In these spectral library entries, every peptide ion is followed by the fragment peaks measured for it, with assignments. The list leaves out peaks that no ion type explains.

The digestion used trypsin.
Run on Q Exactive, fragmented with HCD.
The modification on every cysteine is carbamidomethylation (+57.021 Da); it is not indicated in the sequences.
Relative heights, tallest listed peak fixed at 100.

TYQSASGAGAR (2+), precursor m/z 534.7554
74.060 8 (a1), 84.045 15 (immonium Q-NH3), 101.071 42 (immonium Q), 136.075 13 (immonium Y), 159.075 5 (internal SA),
175.118 18 (y1), 198.087 5 (internal QS-H2O), 216.097 9 (internal QS), 237.122 100 (a2), 265.117 20 (b2),
292.130 8 (internal YQ), 303.175 7 (y3), 374.214 5 (y4), 393.172 5 (b3), 393.693 31 (y9-H2O^2),
431.235 13 (y5), 518.269 28 (y6), 525.745 4 (precursor-H2O^2), 589.301 21 (y7), 676.334 64 (y8),
786.382 8 (y9-H2O), 787.367 16 (y9-NH3), 804.391 56 (y9)
How sure: confident, 99%